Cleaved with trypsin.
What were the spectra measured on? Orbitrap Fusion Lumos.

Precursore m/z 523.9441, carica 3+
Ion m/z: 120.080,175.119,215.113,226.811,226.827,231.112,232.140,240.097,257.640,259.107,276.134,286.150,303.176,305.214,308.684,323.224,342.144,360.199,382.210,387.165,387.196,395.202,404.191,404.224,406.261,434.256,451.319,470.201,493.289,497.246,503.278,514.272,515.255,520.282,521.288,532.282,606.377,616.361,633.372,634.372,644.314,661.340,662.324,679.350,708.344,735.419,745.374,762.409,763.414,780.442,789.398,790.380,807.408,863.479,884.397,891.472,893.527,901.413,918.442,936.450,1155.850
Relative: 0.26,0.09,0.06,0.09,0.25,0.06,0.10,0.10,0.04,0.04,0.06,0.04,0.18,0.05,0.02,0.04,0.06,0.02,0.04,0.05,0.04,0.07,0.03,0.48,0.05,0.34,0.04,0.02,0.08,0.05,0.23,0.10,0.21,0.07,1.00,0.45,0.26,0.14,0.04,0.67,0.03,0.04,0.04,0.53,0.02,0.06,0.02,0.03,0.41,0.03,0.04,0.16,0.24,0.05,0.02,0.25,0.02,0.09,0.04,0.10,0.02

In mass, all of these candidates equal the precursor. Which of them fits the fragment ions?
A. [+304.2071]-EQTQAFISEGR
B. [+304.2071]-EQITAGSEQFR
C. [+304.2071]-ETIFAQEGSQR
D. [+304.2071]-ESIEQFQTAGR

The answer is D. The b and y ion matches total 3 for A, 2 for B, 3 for C and 13 for D.

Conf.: 99%
Peak identities:
120.080  immonium F
175.119  y1
215.113  y2-17
232.140  y2
257.640  y5-18^2
276.134  internal-QF
286.150  y3-17
303.176  y3
305.214  cleaved tag
387.196  y4-17
395.202  y7-18^2
404.191  internal-QFQ
404.224  y4
406.261  a1
434.256  b1
493.289  a2
503.278  b2-18
514.272  y5-18
515.255  y5-17
521.288  b2
532.282  y5
606.377  a3
616.361  b3-18
634.372  b3
661.340  y6-18
662.324  y6-17
679.350  y6
735.419  a4
763.414  b4
789.398  y7-18
790.380  y7-17
807.408  y7
863.479  a5
891.472  b5
918.442  y8-18
936.450  y8